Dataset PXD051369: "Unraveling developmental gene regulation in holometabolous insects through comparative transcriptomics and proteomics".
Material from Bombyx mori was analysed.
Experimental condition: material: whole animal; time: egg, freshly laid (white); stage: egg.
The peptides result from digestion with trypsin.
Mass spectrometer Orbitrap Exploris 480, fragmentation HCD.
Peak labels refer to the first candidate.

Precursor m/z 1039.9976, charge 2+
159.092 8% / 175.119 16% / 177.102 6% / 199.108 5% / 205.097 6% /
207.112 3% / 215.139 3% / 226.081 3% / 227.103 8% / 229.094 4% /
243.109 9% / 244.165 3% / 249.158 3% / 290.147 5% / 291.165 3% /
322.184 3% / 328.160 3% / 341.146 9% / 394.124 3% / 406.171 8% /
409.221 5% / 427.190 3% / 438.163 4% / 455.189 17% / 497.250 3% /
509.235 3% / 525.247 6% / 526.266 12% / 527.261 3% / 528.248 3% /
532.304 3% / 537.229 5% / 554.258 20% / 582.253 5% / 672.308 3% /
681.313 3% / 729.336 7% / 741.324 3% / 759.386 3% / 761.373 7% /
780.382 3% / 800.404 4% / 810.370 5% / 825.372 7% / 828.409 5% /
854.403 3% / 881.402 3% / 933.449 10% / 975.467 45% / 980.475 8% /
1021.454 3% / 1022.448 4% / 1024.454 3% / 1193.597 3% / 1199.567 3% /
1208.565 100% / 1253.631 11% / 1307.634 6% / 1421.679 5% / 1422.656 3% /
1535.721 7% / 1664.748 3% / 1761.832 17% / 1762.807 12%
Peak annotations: {"175.119": "y1", "177.102": "a2", "199.108": "internal PE-CO", "205.097": "b2", "227.103": "internal PE", "229.094": "internal NN", "290.147": "y2", "328.160": "internal NNV", "341.146": "internal PEN", "455.189": "internal PENN", "526.266": "b5-H2O", "528.248": "internal PMGLE", "554.258": "internal PENNV", "582.253": "y4", "810.370": "y6", "854.403": "b8-NH3", "980.475": "y8", "1208.565": "y10", "1307.634": "y11", "1421.679": "y12", "1535.721": "y13", "1664.748": "y14", "1761.832": "y15"}
Peptide matches:
1) GFIPENNVPMGLEVYEDR - 0.99
Modifications: none
Error: +1.3 ppm
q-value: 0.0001
Neutral mass: 2077.981 Da